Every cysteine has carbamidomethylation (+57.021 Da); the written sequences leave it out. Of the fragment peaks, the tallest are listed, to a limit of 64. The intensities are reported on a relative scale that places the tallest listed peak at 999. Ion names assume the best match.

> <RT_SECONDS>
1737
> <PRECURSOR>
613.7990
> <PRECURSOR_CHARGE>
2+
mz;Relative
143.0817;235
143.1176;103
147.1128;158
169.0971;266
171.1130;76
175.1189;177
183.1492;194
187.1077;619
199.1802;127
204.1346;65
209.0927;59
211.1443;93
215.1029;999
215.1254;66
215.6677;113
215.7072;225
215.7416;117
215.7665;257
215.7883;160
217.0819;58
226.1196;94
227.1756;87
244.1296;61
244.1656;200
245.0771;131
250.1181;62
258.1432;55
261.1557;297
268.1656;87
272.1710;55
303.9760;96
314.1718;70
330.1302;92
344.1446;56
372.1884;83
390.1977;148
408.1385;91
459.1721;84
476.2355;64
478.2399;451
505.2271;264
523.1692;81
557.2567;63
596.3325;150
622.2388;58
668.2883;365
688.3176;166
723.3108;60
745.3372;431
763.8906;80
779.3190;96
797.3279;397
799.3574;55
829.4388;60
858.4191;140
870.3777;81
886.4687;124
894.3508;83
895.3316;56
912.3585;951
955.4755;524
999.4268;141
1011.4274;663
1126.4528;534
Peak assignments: 955.4755 = y9, 478.2399 = y9^2+, 745.3372 = y7, 143.0817 = b2, 688.3176 = y6, 147.1128 = y1, 858.4191 = y8, 476.2355 = y4, 244.1296 = a3, 258.1432 = y2-18
Proposed sequence: AAEPLGPDAEEK
Confidence: secure, 99%
Matched intensity: 19%
From protein: ATP-dependent RNA helicase SUPV3L1, mitochondrial (SUPV3L1, A0AAF6DLT1)
Residues: 721-732
Likely interfering peptide: VDVDEYDENK [z=2] - 215.1029 = b2, 261.1557 = y2, 314.1718 = b3, 390.1977 = y3, 505.2271 = y4, 668.2883 = y5, 797.3279 = y6, 912.3585 = y7, 1011.4274 = y8, 1126.4528 = y9

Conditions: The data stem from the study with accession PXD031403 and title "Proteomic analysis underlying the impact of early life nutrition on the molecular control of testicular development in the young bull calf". The sample was taken from Bos taurus. Conditions of this sample: material: testes parenchyma. Protein cleavage by trypsin. Instrument used: Q Exactive. Fragmentation used: HCD.